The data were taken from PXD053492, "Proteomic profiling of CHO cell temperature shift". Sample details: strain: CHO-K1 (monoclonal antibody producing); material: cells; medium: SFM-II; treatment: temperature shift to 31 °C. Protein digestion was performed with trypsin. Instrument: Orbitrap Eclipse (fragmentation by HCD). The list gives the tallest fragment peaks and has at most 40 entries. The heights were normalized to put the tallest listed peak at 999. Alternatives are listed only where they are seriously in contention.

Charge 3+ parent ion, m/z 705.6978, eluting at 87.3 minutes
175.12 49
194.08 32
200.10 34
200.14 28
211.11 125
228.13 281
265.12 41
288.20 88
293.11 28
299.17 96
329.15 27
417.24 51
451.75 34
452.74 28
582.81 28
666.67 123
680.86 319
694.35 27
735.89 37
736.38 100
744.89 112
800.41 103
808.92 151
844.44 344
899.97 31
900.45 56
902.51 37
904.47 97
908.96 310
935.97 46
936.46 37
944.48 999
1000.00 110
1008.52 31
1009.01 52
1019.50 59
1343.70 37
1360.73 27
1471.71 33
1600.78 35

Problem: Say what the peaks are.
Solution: 175.12 y1 | 200.10 internal-QA | 200.14 a2 | 211.11 b2-NH3 | 228.13 b2 | 288.20 y2 | 299.17 b3 | 329.15 internal-QAE | 417.24 y3 | 451.75 y7²⁺ | 582.81 y9²⁺ | 680.86 y11²⁺ | 735.89 y12-H2O²⁺ | 736.38 y12-NH3²⁺ | 744.89 y12²⁺ | 800.41 y13-NH3²⁺ | 808.92 y13²⁺ | 844.44 y14²⁺ | 900.45 y15-NH3²⁺ | 902.51 y7 | 908.96 y15²⁺ | 935.97 y16-NH3²⁺ | 944.48 y16²⁺ | 1000.00 y17-NH3²⁺ | 1008.52 y17²⁺ | 1009.01 y17²⁺ 13C | 1343.70 y11-NH3 | 1360.73 y11

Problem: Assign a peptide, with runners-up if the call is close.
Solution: VQAEAQQPVFDTLRDELR (prob. 0.99)

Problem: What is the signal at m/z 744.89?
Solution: Peak at m/z 744.89, assigned y12²⁺: the last 12 residues (QPVFDTLRDELR), charge 2+.